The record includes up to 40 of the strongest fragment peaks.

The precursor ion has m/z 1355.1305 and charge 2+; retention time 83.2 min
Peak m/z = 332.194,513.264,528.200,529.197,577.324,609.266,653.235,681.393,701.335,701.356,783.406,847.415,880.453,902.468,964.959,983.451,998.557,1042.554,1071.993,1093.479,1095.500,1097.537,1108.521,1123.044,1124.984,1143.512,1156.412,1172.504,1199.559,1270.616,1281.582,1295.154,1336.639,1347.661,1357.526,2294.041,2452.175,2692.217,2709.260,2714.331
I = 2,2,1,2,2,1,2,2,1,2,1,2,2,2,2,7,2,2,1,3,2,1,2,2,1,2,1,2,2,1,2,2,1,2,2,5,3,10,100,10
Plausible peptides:
#1 EQTTGLAAELQQQQAEYEDLMGQK | 60%
#2 other | 40%
Measured neutral mass: 2708.246 Da
Fragment annotation: 2709.260 -> precursor, 983.451 -> y8, 2452.175 -> y22, 332.194 -> y3, 701.356 -> b7, 1270.616 -> b12

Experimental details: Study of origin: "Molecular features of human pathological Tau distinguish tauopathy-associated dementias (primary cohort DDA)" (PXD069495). This sample is of Homo sapiens origin. Recorded for this sample: material: cerebral cortex; clinical group: chronic traumatic encephalopathy; extract: sarkosyl-insoluble fraction. Enzyme: trypsin. Instrument used: timsTOF Pro.